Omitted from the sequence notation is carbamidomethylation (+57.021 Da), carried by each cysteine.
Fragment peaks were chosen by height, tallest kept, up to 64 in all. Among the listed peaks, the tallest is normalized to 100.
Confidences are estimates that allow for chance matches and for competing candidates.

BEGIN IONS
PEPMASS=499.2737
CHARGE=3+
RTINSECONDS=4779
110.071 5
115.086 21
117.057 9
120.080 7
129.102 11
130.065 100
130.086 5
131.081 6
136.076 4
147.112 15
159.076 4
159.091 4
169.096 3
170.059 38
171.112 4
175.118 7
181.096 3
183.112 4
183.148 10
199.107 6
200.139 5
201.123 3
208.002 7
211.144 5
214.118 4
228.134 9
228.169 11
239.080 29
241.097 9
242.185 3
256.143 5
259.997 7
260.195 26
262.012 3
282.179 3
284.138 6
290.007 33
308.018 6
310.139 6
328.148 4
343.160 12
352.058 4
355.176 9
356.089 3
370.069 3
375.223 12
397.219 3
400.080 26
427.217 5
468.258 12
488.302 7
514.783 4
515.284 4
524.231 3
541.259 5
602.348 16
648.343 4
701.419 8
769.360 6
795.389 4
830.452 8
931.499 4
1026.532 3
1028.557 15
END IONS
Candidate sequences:
#1 LPWAPTEVNIDIK (99%)
Mods: none | Formula: C70H110N16O20 | Calculated monoisotopic mass: 1494.8082 Da | Bond coverage: 11 of 12 | From protein: Putative Nitrite oxidoreductase, cytochrome c containing membrane subunit (NITMOv2_3640, A0A0K2GHE3) | Location: 384-396 | Observed mass: 1494.799 Da
Assignments: 129.102 is y_1-H2O, 130.086 is y_1-NH3, 147.112 is y_1, 159.091 is Imm-W, 183.148 is a_2, 211.144 is b_2, 242.185 is y_2-H2O, 260.195 is y_2, 310.139 is internal PTE-H2O, 328.148 is internal PTE, 343.160 is internal EVN, 355.176 is internal PWA, 375.223 is y_3, 397.219 is b_3, 427.217 is internal PTEV, 468.258 is b_4, 488.302 is y_4, 514.783 is y_9 2+, 515.284 is y_9 2+ isotope, 541.259 is internal PTEVN, 602.348 is y_5, 648.343 is b_6-H2O, 701.419 is y_6, 795.389 is b_7, 830.452 is y_7, 931.499 is y_8, 1028.557 is y_9

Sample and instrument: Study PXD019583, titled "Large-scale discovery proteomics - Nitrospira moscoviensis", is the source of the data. The origin of the sample is Nitrospira moscoviensis. Sample conditions: run type: fraction series; strain: M-1; genome: NZ_CP011801.1; material: cells; medium: NOB mineral salts medium with nitrite; setting: membrane bioreactor, steady state; extract: soluble protein fraction, high pH reversed-phase fractionated; fraction: high pH fraction 6. Digestion: trypsin. Data were collected on Q Exactive.